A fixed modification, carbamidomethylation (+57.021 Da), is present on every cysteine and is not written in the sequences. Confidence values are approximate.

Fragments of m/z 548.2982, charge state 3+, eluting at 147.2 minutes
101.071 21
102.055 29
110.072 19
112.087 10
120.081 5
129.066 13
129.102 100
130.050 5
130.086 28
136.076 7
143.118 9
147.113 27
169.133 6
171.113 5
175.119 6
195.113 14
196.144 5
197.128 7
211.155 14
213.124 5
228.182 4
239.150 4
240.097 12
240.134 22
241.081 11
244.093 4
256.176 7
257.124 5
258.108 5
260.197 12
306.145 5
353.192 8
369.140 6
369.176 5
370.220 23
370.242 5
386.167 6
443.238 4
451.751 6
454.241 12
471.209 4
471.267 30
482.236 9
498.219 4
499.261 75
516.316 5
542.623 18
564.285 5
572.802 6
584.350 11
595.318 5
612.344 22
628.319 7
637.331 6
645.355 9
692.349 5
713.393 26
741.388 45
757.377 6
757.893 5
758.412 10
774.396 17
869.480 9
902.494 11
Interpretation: RVNELEKEEQQLK
Estimated confidence: firm
Mods: none
Monoisotopic mass: 1641.8686 Da
Share of listed intensity explained: 76%
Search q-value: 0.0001
Source protein: ATPase inhibitor, mitochondrial (bma-mai-2, A0A0H5S4E0)
Location: 106-118
Taxon: Brugia malayi
What each peak is:
* 147.113 = y1+
* 260.197 = y2+
* 516.316 = y4+
* 645.355 = y5+
* 774.396 = y6+
* 902.494 = y7+
* 451.751 = y7++
* 637.331 = y10++
* 256.176 = b2+
* 370.220 = b3+
* 499.261 = b4+
* 612.344 = b5+
* 741.388 = b6+
* 869.480 = b7+
* 564.285 = b9++
* 628.319 = b10++
* 692.349 = b11++
* 129.102 = y1-H2O+
* 130.086 = y1-NH3+
* 370.242 = y3-H2O+
* 757.377 = y6-NH3+
* 443.238 = y7-NH3++
* 239.150 = b2-NH3+
* 120.081 = b2-NH3++
* 353.192 = b3-NH3+
* 482.236 = b4-NH3+
* 595.318 = b5-NH3+
* 228.182 = a2+
* 471.267 = a4+
* 584.350 = a5+
* 713.393 = a6+
* 542.623 = parent-NH3+++
* 240.097 = internal-EQ-H2O
* 244.093 = internal-NE
* 257.124 = internal-QQ
* 258.108 = internal-EQ
* 386.167 = internal-EQQ
* 101.071 = immonium Q
* 102.055 = immonium E
* 112.087 = immonium R-NH3

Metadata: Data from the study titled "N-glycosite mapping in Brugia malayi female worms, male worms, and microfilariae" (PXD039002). The origin of the sample is Brugia malayi. Experimental condition: material: whole worms; time: adult male; treatment: PNGase F deglycosylation in 18O water; extract: total tryptic peptides (no enrichment). Proteins were digested with trypsin. Analysis was carried out on Q Exactive.